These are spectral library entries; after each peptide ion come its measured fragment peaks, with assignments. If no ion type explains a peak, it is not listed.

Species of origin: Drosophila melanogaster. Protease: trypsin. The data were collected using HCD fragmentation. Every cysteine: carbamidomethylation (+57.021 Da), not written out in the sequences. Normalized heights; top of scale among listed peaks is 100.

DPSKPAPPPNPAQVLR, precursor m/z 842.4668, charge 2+
169.098	2	internal PA
175.120	3	y1
185.093	6	a2
198.125	7	internal SK-H2O
213.088	11	b2
216.135	18	internal SK
282.110	4	b3-H2O
295.178	1	internal PSK-H2O
297.193	2	internal KPA
300.120	16	b3
313.188	9	internal PSK
410.206	3	b4-H2O
428.216	13	b4
481.279	5	internal PSKPA
496.291	2	y9++
525.270	2	b5
544.817	11	y10++
578.294	3	b6-H2O
596.307	9	b6
628.863	1	y12++
683.425	3	y6
692.912	3	y13++
736.428	1	y14++
736.929	2	y14++ 13C
784.953	17	y15++
797.460	1	y7
833.458	1	precursor-H2O++
833.957	2	precursor-NH3++
894.522	3	y8
991.573	10	y9
1071.598	2	y10-NH3
1088.626	52	y10
1159.662	7	y11
1256.717	100	y12
Probability: 0.99

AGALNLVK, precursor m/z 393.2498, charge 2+
101.072	36	a2
129.067	49	b2
129.103	98	y1-H2O
130.087	40	y1-NH3
147.114	63	y1
200.104	18	b3
246.183	20	y2
299.173	18	internal ALN
341.220	20	internal LNL
409.221	100	b5-H2O
473.311	41	y4
586.396	49	y5
657.433	45	y6
714.454	95	y7
Probability: 0.99